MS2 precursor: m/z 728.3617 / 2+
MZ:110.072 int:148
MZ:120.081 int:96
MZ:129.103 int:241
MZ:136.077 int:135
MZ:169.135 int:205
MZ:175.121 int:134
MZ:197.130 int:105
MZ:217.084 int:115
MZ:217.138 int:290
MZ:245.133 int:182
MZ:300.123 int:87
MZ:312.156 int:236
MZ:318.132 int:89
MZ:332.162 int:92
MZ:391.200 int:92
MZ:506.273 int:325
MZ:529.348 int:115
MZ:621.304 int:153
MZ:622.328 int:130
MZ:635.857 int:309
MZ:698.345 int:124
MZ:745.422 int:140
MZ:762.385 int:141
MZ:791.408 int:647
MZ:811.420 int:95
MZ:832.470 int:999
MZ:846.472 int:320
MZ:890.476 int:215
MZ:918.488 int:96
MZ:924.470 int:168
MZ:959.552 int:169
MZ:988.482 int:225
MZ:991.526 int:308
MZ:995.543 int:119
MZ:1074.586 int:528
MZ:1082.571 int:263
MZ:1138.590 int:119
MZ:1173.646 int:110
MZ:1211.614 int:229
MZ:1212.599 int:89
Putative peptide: TDTFTVGIDAPYR, very high, 99%
PTMs: none
Chemical formula: C65H98N16O22
Calculated mass: 1454.7042 Da
Bond coverage: 8 of 12
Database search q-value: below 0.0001
Source protein: Phosphate propanoyltransferase (DEACI_1946, A0A8S0WGY3)
Protein's organism: Acididesulfobacillus acetoxydans
Observed mass: 1454.709 Da
Fragment annotation: y7 at 791.408, y4 at 506.273, y9 at 991.526, y8 at 890.476, y5 at 621.304, Imm-Y at 136.077, y1 at 175.121, y10 at 1138.590, b2 at 217.084, Imm-F at 120.081, internal APY at 332.162, b3 at 318.132, b3-H2O at 300.123
Another precursor seems to contribute: GEPVDITTDGLLAR [z=2] - y5 at 529.348, y7 at 745.422, y8 at 846.472, y9 at 959.552, y10 at 1074.586, y11 at 1173.646, b12 at 1211.614

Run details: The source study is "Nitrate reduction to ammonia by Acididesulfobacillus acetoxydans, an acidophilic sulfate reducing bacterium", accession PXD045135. The material is from Acididesulfobacillus acetoxydans. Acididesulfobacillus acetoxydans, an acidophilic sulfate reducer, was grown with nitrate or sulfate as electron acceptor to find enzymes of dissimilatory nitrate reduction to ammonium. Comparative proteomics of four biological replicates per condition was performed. Sample details: strain: DSM 29876; material: cells; medium: anoxic basal medium with glycerol and yeast extract; time: mid-exponential phase; treatment: nitrate as electron acceptor (20 mM nitrate). Enzyme used for proteolysis: trypsin. Fragmentation by HCD; spectra measured on Orbitrap Exploris 480.